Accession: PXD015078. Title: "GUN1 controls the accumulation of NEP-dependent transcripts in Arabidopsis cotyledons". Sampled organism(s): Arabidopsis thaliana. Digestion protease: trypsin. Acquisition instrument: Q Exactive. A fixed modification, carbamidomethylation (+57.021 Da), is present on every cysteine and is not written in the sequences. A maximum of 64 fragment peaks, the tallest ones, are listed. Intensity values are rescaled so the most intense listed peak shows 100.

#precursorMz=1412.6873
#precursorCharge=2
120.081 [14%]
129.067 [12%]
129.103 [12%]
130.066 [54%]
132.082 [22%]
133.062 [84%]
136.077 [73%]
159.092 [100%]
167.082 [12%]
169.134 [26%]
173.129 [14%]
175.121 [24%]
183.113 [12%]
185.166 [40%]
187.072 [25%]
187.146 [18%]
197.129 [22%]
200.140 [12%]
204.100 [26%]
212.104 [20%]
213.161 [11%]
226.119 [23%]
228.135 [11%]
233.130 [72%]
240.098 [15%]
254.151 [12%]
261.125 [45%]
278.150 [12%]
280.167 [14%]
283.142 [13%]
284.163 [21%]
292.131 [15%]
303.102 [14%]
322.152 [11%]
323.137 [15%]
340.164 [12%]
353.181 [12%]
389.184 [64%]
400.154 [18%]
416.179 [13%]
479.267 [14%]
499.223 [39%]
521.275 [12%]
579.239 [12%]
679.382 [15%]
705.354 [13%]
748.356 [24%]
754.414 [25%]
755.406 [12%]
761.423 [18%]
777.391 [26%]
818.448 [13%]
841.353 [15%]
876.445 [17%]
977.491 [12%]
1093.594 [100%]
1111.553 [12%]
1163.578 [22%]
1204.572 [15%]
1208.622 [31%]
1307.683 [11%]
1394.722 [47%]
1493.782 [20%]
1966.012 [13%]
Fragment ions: y_6 = 754.414, y_9 +PEI = 1093.594, y_10 +D = 1208.622, y_11 +V = 1307.683, y_12 +S = 1394.722, y_13 +V = 1493.782, y_18 = 1966.012, y_21 2+ +SSW = 1163.578, b_2 +(ac)-ME = 303.102, b_3 +P = 400.154, b_4 +V = 499.223, y_1-H2O = 129.103, y_20-NH3 2+ = 1111.553, b_7-H2O = 841.353, internal-PVS = 284.163, internal-PEIHDL = 705.354, imm W = 159.092
Candidates, best first:
* (ac)-MEPVSSWGNTSLVSVDPEIHDLIEK, probability 0.90
Mass error: -1.3 ppm | Intensity explained: 32%